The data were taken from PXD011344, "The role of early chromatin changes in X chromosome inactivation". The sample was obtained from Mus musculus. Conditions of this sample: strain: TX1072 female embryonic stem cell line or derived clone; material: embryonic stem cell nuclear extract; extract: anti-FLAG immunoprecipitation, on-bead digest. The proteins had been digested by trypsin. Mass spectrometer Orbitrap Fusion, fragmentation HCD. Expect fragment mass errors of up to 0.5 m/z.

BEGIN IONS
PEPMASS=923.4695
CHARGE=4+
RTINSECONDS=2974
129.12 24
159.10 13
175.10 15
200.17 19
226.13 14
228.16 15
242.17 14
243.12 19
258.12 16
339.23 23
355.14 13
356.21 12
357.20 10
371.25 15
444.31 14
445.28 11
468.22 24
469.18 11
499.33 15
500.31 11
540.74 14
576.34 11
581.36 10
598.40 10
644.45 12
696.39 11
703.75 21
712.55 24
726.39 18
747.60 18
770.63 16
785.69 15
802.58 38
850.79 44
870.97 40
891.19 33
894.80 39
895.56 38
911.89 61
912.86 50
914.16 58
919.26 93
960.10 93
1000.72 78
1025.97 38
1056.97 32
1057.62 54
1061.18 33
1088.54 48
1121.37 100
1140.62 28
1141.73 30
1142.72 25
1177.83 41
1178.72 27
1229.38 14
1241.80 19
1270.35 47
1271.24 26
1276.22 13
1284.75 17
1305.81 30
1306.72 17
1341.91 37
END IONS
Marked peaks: 175.10 (y1) | 1057.62 (y18 2+) | 1121.37 (y19 2+) | 1177.83 (y20 2+) | 1270.35 (y22 2+) | 1341.91 (y24 2+) | 894.80 (y24 3+) | 228.16 (b2) | 598.40 (b5) | 726.39 (b6) | 339.23 (b3-NH3) | 468.22 (b4-NH3) | 581.36 (b5-NH3) | 200.17 (a2) | 919.26 (precursor-H2O 4+)
Top candidate: QVQELQSPVAAGQLQLTETEASHRAEIECLQQR (prob. 95%)
Modified residues: none | Formula: C154H256N48O55S | Monoisotopic mass: 3689.8431 Da | Error: +1.6 ppm | Cleavages seen: 9 of 32 | Species: Mus musculus | Precursor neutral mass: 3689.849 Da